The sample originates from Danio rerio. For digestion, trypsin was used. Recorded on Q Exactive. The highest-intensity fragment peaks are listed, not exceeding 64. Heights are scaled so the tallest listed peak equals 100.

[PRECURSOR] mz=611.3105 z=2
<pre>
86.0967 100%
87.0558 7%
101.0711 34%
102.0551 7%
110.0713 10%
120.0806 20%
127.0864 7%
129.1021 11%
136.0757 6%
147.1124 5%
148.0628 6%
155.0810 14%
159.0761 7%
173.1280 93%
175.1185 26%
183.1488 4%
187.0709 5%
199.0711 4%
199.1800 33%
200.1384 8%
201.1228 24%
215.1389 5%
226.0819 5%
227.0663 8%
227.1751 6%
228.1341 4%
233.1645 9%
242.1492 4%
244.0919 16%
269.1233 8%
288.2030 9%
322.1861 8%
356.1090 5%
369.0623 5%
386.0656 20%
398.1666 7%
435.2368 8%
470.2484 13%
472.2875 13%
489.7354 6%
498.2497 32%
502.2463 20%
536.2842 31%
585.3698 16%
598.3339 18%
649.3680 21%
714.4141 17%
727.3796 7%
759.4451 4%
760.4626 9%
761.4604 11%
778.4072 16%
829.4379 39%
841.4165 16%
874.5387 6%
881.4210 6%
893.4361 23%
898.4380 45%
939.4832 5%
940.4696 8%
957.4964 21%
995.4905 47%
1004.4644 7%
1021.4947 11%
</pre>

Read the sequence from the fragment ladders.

Neutral precursor mass: 1220.606 Da, from m/z 611.3105 at charge 2+.

y series, C-terminal residue first, counted from water plus a proton (19.018):
y1 175.1185: +156.1007 = R
y2 288.2030: +113.0845 = L/I
y3 435.2368: +147.0338 = M(+15.99)
y4 536.2842: +101.0474 = T
y5 649.3680: +113.0838 = L/I
y6 778.4072: +129.0392 = E
y7 893.4361: +115.0289 = D
y8 1021.4947: +128.0586 = Q
Taking the last y ion from MH+ leaves 200.12 = a gap consistent with L/I + S, or T + V

Together the steps give <200.12>QDELTM(+15.99)LR, with each open stretch written as its mass. L stands for leucine or isoleucine, which have the same mass.

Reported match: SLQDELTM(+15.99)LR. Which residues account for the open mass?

- SL: calculated 200.116, observed 200.12
Total: 1220.607 Da calculated, 1220.606 Da from the precursor.

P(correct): 0.99
Peak identities:
86.0967  immonium L/I
101.0711  immonium Q
102.0551  immonium E
173.1280  a2
175.1185  y1
201.1228  b2
288.2030  y2
435.2368  y3
472.2875  y4-64
502.2463  y8-18^2
536.2842  y4
585.3698  y5-64
649.3680  y5
714.4141  y6-64
778.4072  y6
829.4379  y7-64
893.4361  y7
957.4964  y8-64
1004.4644  y8-17
1021.4947  y8
Further peaks fit a co-eluting peptide: LLPGNEYIFR, charge 2, m/z 611.33; its peaks: b2 227.1751, y2 322.1861, y4 598.3339, y5 727.3796, y6 841.4165, y7 898.4380, y8 995.4905